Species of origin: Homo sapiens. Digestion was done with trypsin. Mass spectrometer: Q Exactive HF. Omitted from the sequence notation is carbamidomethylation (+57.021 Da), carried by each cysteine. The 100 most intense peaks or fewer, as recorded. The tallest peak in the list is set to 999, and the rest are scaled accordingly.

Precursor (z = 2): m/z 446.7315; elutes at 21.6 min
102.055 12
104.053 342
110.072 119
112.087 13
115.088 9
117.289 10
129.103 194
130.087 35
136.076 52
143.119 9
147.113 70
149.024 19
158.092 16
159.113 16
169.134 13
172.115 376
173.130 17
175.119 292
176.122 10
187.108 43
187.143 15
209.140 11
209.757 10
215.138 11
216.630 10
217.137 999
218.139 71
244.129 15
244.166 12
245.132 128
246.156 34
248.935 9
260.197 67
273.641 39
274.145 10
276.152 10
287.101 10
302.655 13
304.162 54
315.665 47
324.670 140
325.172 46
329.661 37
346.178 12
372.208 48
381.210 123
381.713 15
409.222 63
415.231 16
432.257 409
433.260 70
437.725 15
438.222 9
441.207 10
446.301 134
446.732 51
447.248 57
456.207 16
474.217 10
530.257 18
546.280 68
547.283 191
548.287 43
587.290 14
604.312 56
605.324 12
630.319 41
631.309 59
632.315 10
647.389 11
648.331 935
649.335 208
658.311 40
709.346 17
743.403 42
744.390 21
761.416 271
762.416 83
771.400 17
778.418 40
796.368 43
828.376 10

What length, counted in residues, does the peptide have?
Its length is 7 residues.

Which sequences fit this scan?
1. MLTDKER [0.99]

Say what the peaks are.
m/z 217.137: a2
m/z 648.331: y5
m/z 432.257: y3
m/z 104.053: Imm-M
m/z 175.119: y1
m/z 761.416: y6
m/z 649.335: y5 13C
m/z 547.283: y4
m/z 324.670: y5++
m/z 245.132: b2
m/z 381.210: y6++
m/z 762.416: y6 13C
m/z 218.139: a2 13C
m/z 433.260: y3 13C
m/z 631.309: y5-NH3
m/z 304.162: y2
m/z 446.732: precursor++
m/z 372.208: y6-H2O++
m/z 315.665: y5-H2O++
m/z 325.172: y5++ 13C
m/z 548.287: y4 13C
m/z 743.403: y6-H2O
m/z 630.319: y5-H2O
m/z 744.390: y6-NH3
m/z 530.257: y4-NH3
m/z 415.231: y3-NH3
m/z 158.092: y1-NH3
m/z 381.713: y6++ 13C
m/z 187.143: LT-CO internal
m/z 437.725: precursor-H2O++
m/z 244.129: DK internal
m/z 112.087: Imm-R-NH3
m/z 102.055: Imm-E
m/z 346.178: b3
m/z 215.138: LT internal
m/z 474.217: TDKE internal
m/z 632.315: y5-NH3 13C
m/z 176.122: y1 13C
m/z 438.222: precursor-H2O++ 13C
Apparently also in the isolation window: KGNNESYHYAR/3 at m/z 446.88, with y2 246.156, y3 409.222, y4 546.280, y5 709.346, y6 796.368